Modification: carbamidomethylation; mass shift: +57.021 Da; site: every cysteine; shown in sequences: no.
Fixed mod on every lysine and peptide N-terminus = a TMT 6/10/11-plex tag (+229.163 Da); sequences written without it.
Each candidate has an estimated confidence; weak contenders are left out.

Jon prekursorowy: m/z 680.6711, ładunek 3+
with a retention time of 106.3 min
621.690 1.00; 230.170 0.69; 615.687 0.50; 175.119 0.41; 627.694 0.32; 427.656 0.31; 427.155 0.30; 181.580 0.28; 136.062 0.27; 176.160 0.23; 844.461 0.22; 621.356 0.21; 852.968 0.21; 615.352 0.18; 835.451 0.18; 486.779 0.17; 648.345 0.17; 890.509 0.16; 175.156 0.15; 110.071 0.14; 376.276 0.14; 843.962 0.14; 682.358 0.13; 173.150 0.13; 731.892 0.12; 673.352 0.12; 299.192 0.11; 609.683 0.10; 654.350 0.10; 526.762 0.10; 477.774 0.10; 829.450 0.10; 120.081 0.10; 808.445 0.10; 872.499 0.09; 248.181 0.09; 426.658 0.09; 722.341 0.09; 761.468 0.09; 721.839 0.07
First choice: S[+79.9663]NKS[+79.9663]DEFNVLIR, 90%
Mods: phosphorylation on S1 and phosphorylation on S4
Calculated monoisotopic mass: 2038.9896 Da
Error: +0.9 ppm
Bond coverage: 3 of 11
From protein: Uncharacterized protein (PF3D7_1021700, Q8IJI6)
Position in protein: 5285-5296
Protein's organism: Plasmodium falciparum
Precursor neutral mass: 2038.991 Da
Annotated peaks: intact tag = 230.170, y1 = 175.119, y7 = 890.509, y5-NH3^2 = 299.192, b5-H3PO4^2 = 526.762, immonium F = 120.081, y7-H2O = 872.499, b8-H3PO4^2+i = 722.341, y6 = 761.468, b8-H3PO4^2 = 721.839

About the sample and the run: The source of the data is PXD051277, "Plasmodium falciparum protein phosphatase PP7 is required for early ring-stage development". Sampled organism(s): Plasmodium falciparum 3D7. Sample details: strain: 3D7 DiCre PP7-HA:loxP; material: schizonts (saponin-lysed parasite pellet); medium: RPMI 1640 with Albumax II in human erythrocytes; extract: SMOAC phosphopeptide enrichment, basic reversed-phase fractionation; tmt channels: vehicle (DMSO) vs rapamycin-induced PP7 disruption, 5 each; fraction: fraction 4. Proteins were proteolysed with trypsin. Instrument: Orbitrap Eclipse, HCD.